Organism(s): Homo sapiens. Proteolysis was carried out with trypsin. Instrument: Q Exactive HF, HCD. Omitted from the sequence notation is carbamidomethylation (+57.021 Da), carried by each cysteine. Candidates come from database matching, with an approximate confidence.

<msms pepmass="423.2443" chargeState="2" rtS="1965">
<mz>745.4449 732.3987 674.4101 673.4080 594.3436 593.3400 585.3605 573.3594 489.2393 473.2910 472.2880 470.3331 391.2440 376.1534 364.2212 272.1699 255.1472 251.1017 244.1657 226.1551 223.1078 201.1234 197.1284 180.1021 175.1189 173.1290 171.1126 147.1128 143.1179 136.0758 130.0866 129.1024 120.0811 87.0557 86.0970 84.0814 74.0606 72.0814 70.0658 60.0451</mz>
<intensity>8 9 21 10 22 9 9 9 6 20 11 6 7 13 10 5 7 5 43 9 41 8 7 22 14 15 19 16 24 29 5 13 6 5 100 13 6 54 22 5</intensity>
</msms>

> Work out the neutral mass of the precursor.
844.474 Da, found by subtracting 1.00728 from the m/z and multiplying the difference by 2.

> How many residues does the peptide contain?
It contains 7 residues.

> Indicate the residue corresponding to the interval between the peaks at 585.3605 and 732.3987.
The separation is 147.0382, consistent with methionine (M) with oxidation at residue mass 147.0354.

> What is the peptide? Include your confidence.
- LM[Oxidation]DLLPK [0.99]

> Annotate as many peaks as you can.
| m/z | ion |
|---|---|
| 70.0658 | Imm-P |
| 84.0814 | Imm-K-NH3 |
| 86.0970 | Imm-L/I |
| 129.1024 | y1-H2O |
| 130.0866 | y1-NH3 |
| 147.1128 | y1 |
| 197.1284 | b2-CH4SO |
| 226.1551 | y2-H2O |
| 244.1657 | y2 |
| 376.1534 | b3 |
| 391.2440 | parent-CH4SO++ |
| 470.3331 | y4 |
| 489.2393 | b4 |
| 585.3605 | y5 |
| 732.3987 | y6 |

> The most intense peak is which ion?
The signal at m/z 86.0970 is annotated Imm-L/I: the immonium ion of leucine or isoleucine.

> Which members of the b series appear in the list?
b3 and b4.